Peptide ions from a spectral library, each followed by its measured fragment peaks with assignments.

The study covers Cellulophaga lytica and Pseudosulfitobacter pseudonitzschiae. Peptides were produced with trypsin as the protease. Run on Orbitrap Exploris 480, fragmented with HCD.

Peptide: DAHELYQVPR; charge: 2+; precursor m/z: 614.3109
100.501, 39
110.071, 455 imm(H)
120.080, 40
136.075, 16 imm(Y)
138.065, 35
159.077, 41 a2
175.119, 43 y1
192.077, 16
209.104, 47 internal-AH
239.112, 35 internal-HE-CO
249.096, 30 internal-HE-H2O
255.145, 97 y2-NH3
267.109, 159 internal-HE
272.172, 192 y2
278.123, 16
280.138, 22
296.134, 16 a3
306.120, 119 b3-H2O
324.130, 458 b3
338.143, 29 internal-AHE
362.177, 37
366.135, 19
371.239, 94 y3
380.188, 32
402.287, 18
405.209, 15
425.178, 66 a4
435.154, 26
453.173, 405 b4
481.283, 18
482.269, 16 y4-NH3
499.299, 183 y4
500.293, 27
503.265, 55
503.759, 19
512.269, 17 y8-H2O^2+
521.278, 931 y8^2+
526.265, 18
538.257, 20
539.267, 36
543.246, 17
547.779, 19
556.796, 122 y9^2+
561.790, 49
566.258, 198 b5
567.252, 21
574.786, 26
596.794, 63
604.826, 23
605.307, 91 prec-H2O^2+
605.802, 102 prec-NH3^2+
606.287, 33
662.362, 555 y5
729.321, 67 b6
746.341, 18
770.367, 26
775.447, 773 y6
857.382, 79 b7
886.483, 51 y7-H2O
887.455, 26 y7-NH3
904.490, 1000 y7
956.452, 65 b8
1010.383, 20
1041.540, 73 y8
Estimated probability: 99%

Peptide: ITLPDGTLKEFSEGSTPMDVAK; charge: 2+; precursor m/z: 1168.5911
129.102, 92 y1-H2O
129.848, 89
129.890, 80
129.904, 195
129.960, 87
147.113, 108 y1
197.129, 151 b2-H2O
215.139, 144 b2
218.150, 215 y2
310.213, 222 b3-H2O
317.218, 303 y3
344.127, 207 internal-PMD
353.145, 51
371.157, 83 internal-PDGT
415.204, 52
432.245, 136 y4
443.197, 116 internal-PMDV
466.230, 61
484.239, 95 internal-PDGTL
514.236, 58 internal-PMDVA
597.329, 51 b6
612.334, 121 internal-PDGTLK
660.339, 675 y6
680.362, 103 b7-H2O
698.371, 70 b7
761.388, 117 y7
793.440, 62 b8-H2O
811.455, 67 b8
846.877, 78
847.380, 99
848.413, 65 y8
888.450, 63
898.942, 253 y17^2+
899.442, 313 y17^2+ iso1
905.440, 218 y9
995.979, 114 y19-H2O^2+
1004.982, 1000 y19^2+
1010.989, 72
1034.484, 86 y10
1061.532, 270 y20^2+
1062.023, 393
1068.601, 126 b10
1104.518, 66
1112.064, 68
1112.545, 130
1113.032, 56
1121.516, 191 y11
1147.078, 99
1151.079, 92
1159.587, 243 prec-H2O^2+
1160.085, 452 prec-NH3^2+
1215.657, 111 b11
1216.675, 77
1268.584, 202 y12
1349.612, 87
1397.630, 241 y13
1431.740, 66 b13
1525.722, 139 y14
1638.812, 63 y15
1659.816, 63 b16-NH3
1676.866, 100
1677.845, 105
2009.983, 70
2020.958, 54
Estimated probability: 99%

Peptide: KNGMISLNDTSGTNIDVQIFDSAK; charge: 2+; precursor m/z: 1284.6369
142.786, 203
142.798, 198
150.687, 154
187.705, 167
270.394, 170
305.183, 499 y3
417.319, 168
420.210, 336 y4
480.375, 144
510.985, 161
527.265, 168 b5-NH3
544.292, 369 b5
567.280, 605 y5
680.364, 235 y6
744.414, 262 b7
746.338, 159
808.420, 475 y7
845.401, 169
880.425, 192
907.482, 399 y8
908.505, 227
973.485, 335 b9
1022.517, 310 y9
1135.607, 194 y10
1220.566, 179
1267.609, 244
1275.755, 198
1276.106, 863 prec-NH3^2+
1276.634, 1000
1277.049, 257
1382.268, 292
1382.698, 758
1529.834, 653
1530.809, 384
2024.911, 230
Estimated probability: 99%